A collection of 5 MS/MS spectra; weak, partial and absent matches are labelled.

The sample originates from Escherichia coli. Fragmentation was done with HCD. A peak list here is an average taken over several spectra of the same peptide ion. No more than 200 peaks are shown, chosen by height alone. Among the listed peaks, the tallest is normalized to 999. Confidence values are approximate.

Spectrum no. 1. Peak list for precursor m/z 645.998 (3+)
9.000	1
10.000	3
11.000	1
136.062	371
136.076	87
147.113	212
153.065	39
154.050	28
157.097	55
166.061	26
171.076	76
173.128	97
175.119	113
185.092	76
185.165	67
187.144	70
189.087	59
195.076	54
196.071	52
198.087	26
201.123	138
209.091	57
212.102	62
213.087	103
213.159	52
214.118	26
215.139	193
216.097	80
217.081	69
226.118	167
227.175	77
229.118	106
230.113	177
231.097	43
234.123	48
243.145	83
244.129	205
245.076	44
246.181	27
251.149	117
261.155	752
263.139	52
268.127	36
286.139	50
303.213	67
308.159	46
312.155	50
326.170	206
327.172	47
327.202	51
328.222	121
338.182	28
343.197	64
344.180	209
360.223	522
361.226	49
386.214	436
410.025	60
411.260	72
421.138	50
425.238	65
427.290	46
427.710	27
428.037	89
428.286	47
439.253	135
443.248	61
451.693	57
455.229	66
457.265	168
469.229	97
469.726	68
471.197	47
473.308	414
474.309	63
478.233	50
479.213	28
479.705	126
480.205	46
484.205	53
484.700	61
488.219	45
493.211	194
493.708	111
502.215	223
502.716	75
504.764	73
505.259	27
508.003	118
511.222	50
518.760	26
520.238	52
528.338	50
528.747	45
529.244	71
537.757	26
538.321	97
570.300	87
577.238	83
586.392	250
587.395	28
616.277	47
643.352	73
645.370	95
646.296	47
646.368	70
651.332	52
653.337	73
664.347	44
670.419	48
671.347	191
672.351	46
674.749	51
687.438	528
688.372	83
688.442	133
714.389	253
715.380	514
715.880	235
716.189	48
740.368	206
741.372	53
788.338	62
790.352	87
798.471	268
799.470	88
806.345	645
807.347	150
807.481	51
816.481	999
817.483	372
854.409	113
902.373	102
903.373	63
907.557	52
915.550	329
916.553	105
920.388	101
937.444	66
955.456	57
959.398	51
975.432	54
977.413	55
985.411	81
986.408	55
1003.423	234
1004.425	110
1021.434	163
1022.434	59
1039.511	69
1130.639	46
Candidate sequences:
1) TQRPSTC[Dioxidation]NTVETLLVNK	99%
Peaks accounted for:
ion	m/z
y7	816.481
y2	261.155
b7	806.345
y6	687.438
y3	360.223
b3	386.214
y4	473.308
y7 13C	817.483
y8	915.550
y7-H2O	798.471
y5	586.392
b9-H2O	1003.423
b9-H2O^2	502.215
y1	147.113
internal ETL	344.180
internal ETL-H2O	326.170
y2-NH3	244.129
internal TL	215.139
b6	671.347
b2	230.113
internal ETLL	457.265
b9	1021.434
b7 13C	807.347
internal TV	201.123
y6 13C	688.442
internal TLL	328.222
b9-H2O 13C	1004.425
internal VE	229.118
y8 13C	916.553
b2-NH3	213.087
b8-H2O	902.373
b8	920.388
internal TV-CO	173.128
y7-H2O 13C	799.470
b5	570.300
y2-H2O	243.145
internal NT	216.097
internal LL	227.175
internal ST-H2O	171.076
internal PS	185.092
b9-H2O^2 13C	502.716
b6-H2O	653.337
a6	643.352
internal TL-CO	187.144
internal LV-CO	185.165
y3-NH3	343.197
b8-H2O 13C	903.373
y4 13C	474.309
b2-H2O	212.102
b7-H2O	788.338
internal VETL	443.248
internal ST	189.087
b9 13C	1022.434
b8-H2O^2	451.693
internal PS-CO	157.097
internal LV	213.159
internal LVN	327.202
internal PST	286.139
b9^2	511.222
internal PSTC[Dioxidation]	421.138
y3 13C	361.226
internal ETL-H2O 13C	327.172
b11-H2O^2	616.277
internal TLLV	427.290
b6 13C	672.351
y10	1130.639
internal ET	231.097
internal PST-H2O	268.127
y5 13C	587.395
internal NT-H2O	198.087
internal VN	214.118

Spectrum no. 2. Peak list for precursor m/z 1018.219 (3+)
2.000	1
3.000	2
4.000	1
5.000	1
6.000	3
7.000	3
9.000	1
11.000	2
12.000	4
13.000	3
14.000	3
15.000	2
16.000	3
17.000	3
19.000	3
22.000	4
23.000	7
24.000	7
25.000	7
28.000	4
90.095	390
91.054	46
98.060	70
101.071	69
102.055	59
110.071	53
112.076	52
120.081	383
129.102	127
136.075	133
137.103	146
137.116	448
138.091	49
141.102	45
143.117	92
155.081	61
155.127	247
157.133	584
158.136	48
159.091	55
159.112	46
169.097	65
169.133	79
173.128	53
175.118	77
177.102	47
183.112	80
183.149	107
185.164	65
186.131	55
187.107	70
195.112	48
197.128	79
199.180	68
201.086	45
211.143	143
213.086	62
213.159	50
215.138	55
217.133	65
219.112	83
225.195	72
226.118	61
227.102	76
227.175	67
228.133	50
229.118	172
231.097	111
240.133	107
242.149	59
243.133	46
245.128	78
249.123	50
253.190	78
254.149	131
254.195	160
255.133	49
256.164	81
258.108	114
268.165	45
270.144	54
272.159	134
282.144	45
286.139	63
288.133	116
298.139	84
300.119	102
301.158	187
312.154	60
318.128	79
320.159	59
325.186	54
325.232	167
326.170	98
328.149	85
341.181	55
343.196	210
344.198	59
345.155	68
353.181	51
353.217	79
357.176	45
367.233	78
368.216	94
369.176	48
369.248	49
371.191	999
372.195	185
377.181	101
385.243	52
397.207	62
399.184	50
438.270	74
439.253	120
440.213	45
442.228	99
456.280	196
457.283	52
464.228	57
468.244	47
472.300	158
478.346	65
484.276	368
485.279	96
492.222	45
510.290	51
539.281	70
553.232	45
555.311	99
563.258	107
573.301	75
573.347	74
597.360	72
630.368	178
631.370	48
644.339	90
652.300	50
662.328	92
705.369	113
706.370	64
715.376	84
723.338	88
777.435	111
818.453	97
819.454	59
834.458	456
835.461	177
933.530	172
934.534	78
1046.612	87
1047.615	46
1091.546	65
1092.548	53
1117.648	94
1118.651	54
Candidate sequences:
1) ALDAIIASVTESLK[Label:13C(6)15N(2)]EGDDVALVGFGTFAVK[Label:13C(6)15N(2)]	90%
Peaks accounted for:
ion	m/z
b4	371.191
a2	157.133
y8	834.458
y1-H2O	137.116
imm(F)	120.081
b5	484.276
y1	155.127
a4	343.196
a5	456.280
b4 13C	372.195
y6	630.368
y8 13C	835.461
y9	933.530
y3	325.232
y2	254.195
y4	472.300
a3	272.159
y7	777.435
internal TES-H2O	300.119
internal GTFA	377.181
b5 13C	485.279
y11	1117.648
y10	1046.612
y14-NH3^2	715.376
internal TES	318.128
y9 13C	934.534
y5	573.347
b6	597.360
internal DVA	286.139
internal TFA	320.159
imm(E)	102.055
a4 13C	344.198
y11 13C	1118.651
internal IIAS	385.243
a5 13C	457.283
b4-H2O	353.181
internal AIIA	369.248
y6 13C	631.370
a2 13C	158.136
y10 13C	1047.615
b3-H2O	282.144

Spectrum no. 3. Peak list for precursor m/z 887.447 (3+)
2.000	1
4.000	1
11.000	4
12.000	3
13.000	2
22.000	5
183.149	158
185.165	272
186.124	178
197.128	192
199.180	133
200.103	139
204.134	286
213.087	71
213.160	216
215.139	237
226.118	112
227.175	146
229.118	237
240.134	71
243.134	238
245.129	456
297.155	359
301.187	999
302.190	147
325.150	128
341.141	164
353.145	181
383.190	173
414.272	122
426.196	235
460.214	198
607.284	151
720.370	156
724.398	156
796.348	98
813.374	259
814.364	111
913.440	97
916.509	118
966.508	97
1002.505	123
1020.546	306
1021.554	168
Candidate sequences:
1) IVDAQGN[Deamidated]DVLIPGTDMPAQYFLPGK	55%
2) IVDAQ[Deamidated]GNDVLIPGTDMPAQYFLPGK	30%
Same sequence; the site is what is uncertain.
Peaks accounted for under the best match:
ion	m/z
y3	301.187
internal PAQ	297.155
y9	1020.546
y2	204.134
a2	185.165
b2	213.160
internal PAQY	460.214
y2-H2O	186.124
y9 13C	1021.554
internal PAQYFL	720.370
y6	724.398
internal PAQYF	607.284
y3 13C	302.190
y4	414.272
b8	814.364
b8-H2O	796.348
b9	913.440

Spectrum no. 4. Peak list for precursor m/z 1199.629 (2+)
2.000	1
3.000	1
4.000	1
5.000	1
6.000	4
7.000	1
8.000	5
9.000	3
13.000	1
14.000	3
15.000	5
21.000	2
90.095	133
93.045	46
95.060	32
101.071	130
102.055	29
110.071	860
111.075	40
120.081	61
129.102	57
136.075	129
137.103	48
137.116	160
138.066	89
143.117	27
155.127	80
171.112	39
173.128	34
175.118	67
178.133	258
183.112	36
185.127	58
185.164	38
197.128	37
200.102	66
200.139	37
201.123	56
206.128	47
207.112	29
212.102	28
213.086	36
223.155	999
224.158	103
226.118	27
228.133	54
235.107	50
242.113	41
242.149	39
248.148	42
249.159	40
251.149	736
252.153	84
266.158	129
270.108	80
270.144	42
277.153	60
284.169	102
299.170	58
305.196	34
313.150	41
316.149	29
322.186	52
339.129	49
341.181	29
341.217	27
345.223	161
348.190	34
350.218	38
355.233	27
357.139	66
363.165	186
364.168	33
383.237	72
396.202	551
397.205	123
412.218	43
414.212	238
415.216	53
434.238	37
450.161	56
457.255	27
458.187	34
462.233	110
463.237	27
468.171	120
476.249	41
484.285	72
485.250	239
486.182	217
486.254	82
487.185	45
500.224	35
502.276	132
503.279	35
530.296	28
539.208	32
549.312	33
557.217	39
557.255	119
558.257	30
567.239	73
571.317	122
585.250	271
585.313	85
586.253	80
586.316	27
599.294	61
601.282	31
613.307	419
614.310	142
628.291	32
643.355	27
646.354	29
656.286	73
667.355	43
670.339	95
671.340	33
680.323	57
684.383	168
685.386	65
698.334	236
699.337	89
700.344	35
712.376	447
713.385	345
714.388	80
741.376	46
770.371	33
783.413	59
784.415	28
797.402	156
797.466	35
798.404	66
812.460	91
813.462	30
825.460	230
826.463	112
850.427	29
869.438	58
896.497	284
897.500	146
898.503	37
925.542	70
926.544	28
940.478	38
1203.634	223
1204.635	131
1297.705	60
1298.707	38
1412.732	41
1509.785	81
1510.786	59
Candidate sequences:
1) HIYAQVIAPN[Deamidated]GSEVLVAASTVEK[Deamidated]	90%
Peaks accounted for:
ion	m/z
a2	223.155
imm(H)	110.071
b2	251.149
b3-H2O	396.202
b6	712.376
b5	613.307
b6 13C	713.385
b8	896.497
internal PN[Deamidated]GSEV	585.250
b4	485.250
b3	414.212
b7	825.460
internal PN[Deamidated]GSE	486.182
internal YAQ	363.165
a6	684.383
b8 13C	897.500
b5 13C	614.310
imm(Q)	101.071
imm(Y)	136.075
internal IAPN[Deamidated]	397.205
b7 13C	826.463
internal YAQV	462.233
a2 13C	224.158
a5	585.313
b2 13C	252.153
b4 13C	486.254
b6 13C2	714.388
internal PN[Deamidated]GSEV 13C	586.253
internal PN[Deamidated]G	270.108
internal AQ	200.102
internal PN[Deamidated]GS	357.139
a6 13C	685.386
internal IY	277.153
internal IA	185.127
internal AQV	299.170
internal TV	201.123
internal QV	228.133
b3 13C	415.216
internal YA	235.107
internal PN[Deamidated]GSE 13C	487.185
internal IYAQ	476.249
internal IY-CO	249.159
imm(H) 13C	111.075
internal VAA	242.149
internal VA	171.112
internal QV-CO	200.139
b8 13C2	898.503
internal PN[Deamidated]	213.086
internal TV-H2O	183.112
a7	797.466
internal TV-CO	173.128
internal IYA	348.190
internal YAQ 13C	364.168
imm(E)	102.055
internal SEV	316.149
internal YA-CO	207.112
internal LVAA	355.233
internal YAQV 13C	463.237
a4	457.255
a5 13C	586.316
internal VA-CO	143.117
internal QVI	341.217

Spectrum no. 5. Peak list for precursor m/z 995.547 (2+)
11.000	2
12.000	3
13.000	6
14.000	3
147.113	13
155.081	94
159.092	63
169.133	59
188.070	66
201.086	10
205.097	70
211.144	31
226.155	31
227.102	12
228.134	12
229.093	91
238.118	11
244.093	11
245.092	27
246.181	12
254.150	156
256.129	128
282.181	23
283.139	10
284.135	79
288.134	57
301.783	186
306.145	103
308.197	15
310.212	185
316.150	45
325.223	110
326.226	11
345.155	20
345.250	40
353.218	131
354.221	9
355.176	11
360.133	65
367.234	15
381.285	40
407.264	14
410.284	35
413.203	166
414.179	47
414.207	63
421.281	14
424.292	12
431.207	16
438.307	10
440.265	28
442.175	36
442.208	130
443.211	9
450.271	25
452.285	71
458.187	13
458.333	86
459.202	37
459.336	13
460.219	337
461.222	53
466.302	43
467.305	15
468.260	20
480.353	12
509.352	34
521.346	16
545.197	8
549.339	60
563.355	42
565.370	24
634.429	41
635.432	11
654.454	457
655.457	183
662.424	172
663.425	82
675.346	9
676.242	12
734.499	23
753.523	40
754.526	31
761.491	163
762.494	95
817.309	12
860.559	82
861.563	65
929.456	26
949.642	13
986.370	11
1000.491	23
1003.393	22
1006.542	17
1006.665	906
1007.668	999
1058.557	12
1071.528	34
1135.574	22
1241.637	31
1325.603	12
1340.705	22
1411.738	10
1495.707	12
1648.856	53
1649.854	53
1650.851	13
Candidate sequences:
1) TSAES[Phospho]ILTTGPVVPVIVVK	45%
2) T[Phospho]SAESILTTGPVVPVIVVK	20%
3) TSAESILT[Phospho]TGPVVPVIVVK	15%
4) TSAESILTT[Phospho]GPVVPVIVVK	10%
Same sequence; the site is what is uncertain.
Peaks accounted for under the best match:
ion	m/z
y10 13C	1007.668
y10	1006.665
y6	654.454
internal PVI	310.212
y6 13C	655.457
internal GPV	254.150
internal GPVV	353.218
internal TGP	256.129
y4	458.333
y7	753.523
y3	345.250
y7 13C	754.526
y9	949.642
y4 13C	459.336
y1	147.113
b5-H3PO4	458.187
y2	246.181
internal TGP-H2O	238.118
internal GPVV 13C	354.221